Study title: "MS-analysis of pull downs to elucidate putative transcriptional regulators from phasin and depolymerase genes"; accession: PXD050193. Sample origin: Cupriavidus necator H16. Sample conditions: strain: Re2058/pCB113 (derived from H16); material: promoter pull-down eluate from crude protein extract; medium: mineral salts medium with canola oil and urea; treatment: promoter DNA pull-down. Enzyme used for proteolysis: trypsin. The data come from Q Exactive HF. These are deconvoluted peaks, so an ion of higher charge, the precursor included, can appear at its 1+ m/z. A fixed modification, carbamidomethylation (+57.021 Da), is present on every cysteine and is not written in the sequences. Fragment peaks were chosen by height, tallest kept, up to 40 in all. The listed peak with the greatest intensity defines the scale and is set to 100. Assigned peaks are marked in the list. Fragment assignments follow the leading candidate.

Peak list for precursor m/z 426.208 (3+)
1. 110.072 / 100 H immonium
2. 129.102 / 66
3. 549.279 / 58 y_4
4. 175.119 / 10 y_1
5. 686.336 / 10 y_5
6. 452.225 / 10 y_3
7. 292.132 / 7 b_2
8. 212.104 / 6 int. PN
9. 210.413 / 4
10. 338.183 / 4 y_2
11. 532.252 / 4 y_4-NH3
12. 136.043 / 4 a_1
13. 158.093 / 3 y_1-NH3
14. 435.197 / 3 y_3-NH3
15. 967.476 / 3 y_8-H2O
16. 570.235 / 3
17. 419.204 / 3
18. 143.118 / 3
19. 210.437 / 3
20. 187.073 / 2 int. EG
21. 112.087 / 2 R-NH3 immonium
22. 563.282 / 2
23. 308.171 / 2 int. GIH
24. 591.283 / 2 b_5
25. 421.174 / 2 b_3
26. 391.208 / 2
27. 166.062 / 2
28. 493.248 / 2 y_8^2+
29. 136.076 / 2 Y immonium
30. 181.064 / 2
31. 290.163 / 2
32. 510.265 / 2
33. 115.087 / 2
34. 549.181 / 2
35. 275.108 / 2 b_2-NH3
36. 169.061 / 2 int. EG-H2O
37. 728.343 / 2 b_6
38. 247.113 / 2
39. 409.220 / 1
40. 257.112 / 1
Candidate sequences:
* M(diox)KEGIHPNYR (90%)
Modifications: dioxidation on M1; Elemental formula: C54H85N17O17S; Share of listed intensity explained: 70%; Bond coverage: 7 of 9; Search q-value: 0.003; From protein: Large ribosomal subunit protein bL31B (rpmE2, Q0K929); Taxon: Cupriavidus necator